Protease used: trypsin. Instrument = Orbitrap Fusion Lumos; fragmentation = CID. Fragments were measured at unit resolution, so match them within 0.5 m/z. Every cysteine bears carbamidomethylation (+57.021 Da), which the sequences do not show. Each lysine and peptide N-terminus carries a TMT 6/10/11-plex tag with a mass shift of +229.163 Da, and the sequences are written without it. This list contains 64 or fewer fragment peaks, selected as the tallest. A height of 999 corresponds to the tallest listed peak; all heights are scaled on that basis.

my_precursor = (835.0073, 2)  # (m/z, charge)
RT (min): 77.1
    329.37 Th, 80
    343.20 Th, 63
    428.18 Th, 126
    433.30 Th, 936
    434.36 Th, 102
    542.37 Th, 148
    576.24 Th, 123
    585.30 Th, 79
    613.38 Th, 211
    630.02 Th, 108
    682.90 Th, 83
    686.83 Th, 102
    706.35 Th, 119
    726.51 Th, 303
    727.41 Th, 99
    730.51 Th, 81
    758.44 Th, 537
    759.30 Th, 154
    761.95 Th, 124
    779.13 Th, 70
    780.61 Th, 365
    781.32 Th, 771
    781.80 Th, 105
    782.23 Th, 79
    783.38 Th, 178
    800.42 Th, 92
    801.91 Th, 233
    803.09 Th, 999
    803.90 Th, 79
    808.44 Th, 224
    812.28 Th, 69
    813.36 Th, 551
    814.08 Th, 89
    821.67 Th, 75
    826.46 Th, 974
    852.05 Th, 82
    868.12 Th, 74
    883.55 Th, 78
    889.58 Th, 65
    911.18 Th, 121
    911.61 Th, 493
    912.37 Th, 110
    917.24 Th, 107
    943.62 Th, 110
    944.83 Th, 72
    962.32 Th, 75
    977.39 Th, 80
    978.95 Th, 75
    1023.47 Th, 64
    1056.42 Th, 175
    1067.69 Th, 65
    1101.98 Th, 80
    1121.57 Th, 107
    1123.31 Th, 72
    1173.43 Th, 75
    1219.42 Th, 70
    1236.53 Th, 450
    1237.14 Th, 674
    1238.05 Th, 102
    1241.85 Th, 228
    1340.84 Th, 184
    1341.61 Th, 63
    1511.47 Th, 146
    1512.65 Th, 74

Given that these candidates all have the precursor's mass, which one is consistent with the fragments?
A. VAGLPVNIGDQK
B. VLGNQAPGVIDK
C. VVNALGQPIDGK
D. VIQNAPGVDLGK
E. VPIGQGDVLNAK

C: VVNALGQPIDGK. Matched b and y ions by option: 2 for A, 5 for B, 15 for C, 6 for D and 3 for E.

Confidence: 99%
Annotation:
y2 433.30
y5 758.44
y7 943.62
y8 1056.42
y10 1241.85
y11 1340.84
b1 329.37
b2 428.18
b3 542.37
b4 613.38
b5 726.51
b6 783.38
b7 911.61
b9 1121.57
b10 1236.53
a4 585.30
a7 883.55
precursor-H2O²⁺ 826.46
y2 isotope 434.36
b5 isotope 727.41
y5 isotope 759.30